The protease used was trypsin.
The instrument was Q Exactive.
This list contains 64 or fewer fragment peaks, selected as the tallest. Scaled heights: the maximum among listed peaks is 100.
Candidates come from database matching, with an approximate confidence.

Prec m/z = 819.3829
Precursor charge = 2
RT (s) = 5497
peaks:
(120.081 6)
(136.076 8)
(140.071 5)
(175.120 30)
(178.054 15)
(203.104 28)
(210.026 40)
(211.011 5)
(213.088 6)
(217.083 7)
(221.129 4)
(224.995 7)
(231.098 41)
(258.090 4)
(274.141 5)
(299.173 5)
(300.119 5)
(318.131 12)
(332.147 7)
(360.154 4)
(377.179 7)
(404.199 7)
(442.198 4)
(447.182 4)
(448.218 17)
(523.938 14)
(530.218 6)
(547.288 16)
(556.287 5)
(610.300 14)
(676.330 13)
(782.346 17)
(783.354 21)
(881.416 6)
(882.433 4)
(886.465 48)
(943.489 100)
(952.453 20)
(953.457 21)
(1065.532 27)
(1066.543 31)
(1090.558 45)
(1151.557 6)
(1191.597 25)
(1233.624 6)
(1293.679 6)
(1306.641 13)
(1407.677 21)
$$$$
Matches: {"TETDTFGPIEVASDR": "99%"}
PTMs: none; Molecular formula: C69H108N18O28; Mass error: -4.1 ppm; Residues whose order the peaks leave open: T1-E2, P8-I9, S13-D14
Annotated peaks: 120.081 [imm(F)] | 175.120 [y1] | 203.104 [a2] | 213.088 [b2-H2O] | 217.083 [int. TD] | 231.098 [b2] | 300.119 [int. TDT-H2O] | 318.131 [int. TDT] | 332.147 [b3] | 360.154 [y3-NH3] | 377.179 [y3] | 448.218 [y4] | 547.288 [y5] | 676.330 [y6] | 886.465 [y8] | 943.489 [y9] | 1090.558 [y10] | 1191.597 [y11] | 1306.641 [y12] | 1407.677 [y13]